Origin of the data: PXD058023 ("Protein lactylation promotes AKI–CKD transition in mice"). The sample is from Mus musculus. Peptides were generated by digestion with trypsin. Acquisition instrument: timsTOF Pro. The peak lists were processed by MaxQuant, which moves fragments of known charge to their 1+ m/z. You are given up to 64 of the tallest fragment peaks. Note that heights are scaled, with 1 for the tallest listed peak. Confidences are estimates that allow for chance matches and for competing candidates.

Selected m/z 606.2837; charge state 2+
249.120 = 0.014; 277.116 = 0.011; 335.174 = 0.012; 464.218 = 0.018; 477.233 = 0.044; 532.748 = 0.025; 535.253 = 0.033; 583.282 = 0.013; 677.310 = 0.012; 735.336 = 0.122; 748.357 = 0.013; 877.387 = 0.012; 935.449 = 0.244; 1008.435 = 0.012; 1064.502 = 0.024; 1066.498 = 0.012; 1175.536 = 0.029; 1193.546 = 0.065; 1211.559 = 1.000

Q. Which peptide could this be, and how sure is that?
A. FEK[+72.0211]EAAEMGK
Assignment confidence: 90%
Other contenders: none found

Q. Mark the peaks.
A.
y3: 335.174
y4: 464.218
y5: 535.253
y7: 735.336
y8: 935.449
y9: 1064.502
y9(2+): 532.748
b2: 277.116
b3: 477.233
b5: 677.310
b6: 748.357
b7: 877.387
b8: 1008.435
a2: 249.120
p: 1211.559

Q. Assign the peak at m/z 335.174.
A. The annotation at m/z 335.174 is y3, which stands for the last 3 residues (MGK), charge 1+.

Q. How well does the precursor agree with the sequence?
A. The theoretical value, m/z 606.2843, yields a relative error of -0.9 ppm.